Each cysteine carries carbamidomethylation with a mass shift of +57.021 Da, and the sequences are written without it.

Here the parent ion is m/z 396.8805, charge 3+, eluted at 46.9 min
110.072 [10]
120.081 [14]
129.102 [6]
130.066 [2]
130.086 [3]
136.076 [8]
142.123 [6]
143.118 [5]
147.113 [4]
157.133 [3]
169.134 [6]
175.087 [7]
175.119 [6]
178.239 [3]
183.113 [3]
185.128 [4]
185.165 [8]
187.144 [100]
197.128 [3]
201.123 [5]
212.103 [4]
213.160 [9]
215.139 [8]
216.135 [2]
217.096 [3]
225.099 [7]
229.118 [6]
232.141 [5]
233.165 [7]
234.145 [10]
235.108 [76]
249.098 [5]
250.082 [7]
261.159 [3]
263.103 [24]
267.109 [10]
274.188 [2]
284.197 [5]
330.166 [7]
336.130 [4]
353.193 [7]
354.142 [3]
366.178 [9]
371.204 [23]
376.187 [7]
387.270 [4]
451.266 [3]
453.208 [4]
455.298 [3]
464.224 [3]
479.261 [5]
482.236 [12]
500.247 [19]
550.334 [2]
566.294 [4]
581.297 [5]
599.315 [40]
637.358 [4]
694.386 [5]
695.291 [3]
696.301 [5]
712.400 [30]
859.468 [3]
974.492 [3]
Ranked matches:
#1 TIDFLVEHSK | near certain
Chemical formula: C54H85N13O17
Theoretical neutral mass: 1187.6186 Da
Precursor mass error: +0.9 ppm
Matched intensity: 81%
Backbone bonds with an ion: 8 of 9
Observed mass: 1187.620 Da
Interpreted peaks: y1 +K at 147.113, y2 +S at 234.145, y3 +H at 371.204, y4 +E at 500.247, y5 +V at 599.315, y6 +L at 712.400, y7 +F at 859.468, y8 +D at 974.492, b2 +TI at 215.139, b3 +D at 330.166, y1-18 at 129.102, y1-17 at 130.086, y2-18 at 216.135, y3-18 at 353.193, y4-18 at 482.236, y6-18 at 694.386, b2-18 at 197.128, a2 at 187.144, int(LV-28) at 185.165, int(ID-28) at 201.123, int(LV) at 213.160, int(HS) at 225.099, int(ID) at 229.118, int(FL-28) at 233.165, int(DF-28) at 235.108, int(EH-18) at 249.098, int(FL) at 261.159, int(DF) at 263.103, int(EH) at 267.109, int(EHS-18) at 336.130, int(EHS) at 354.142, int(VEH) at 366.178, int(IDF) at 376.187, int(VEHS) at 453.208, int(LVEH) at 479.261, imm H at 110.072, imm F at 120.081

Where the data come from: Sample: Moorella thermoacetica ATCC 39073. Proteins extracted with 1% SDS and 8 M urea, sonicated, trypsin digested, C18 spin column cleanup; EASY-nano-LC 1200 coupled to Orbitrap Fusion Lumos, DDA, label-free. Experimental condition: strain: ATCC 39073. Protease used: trypsin. Mass spectrometer Orbitrap Fusion Lumos, fragmentation HCD.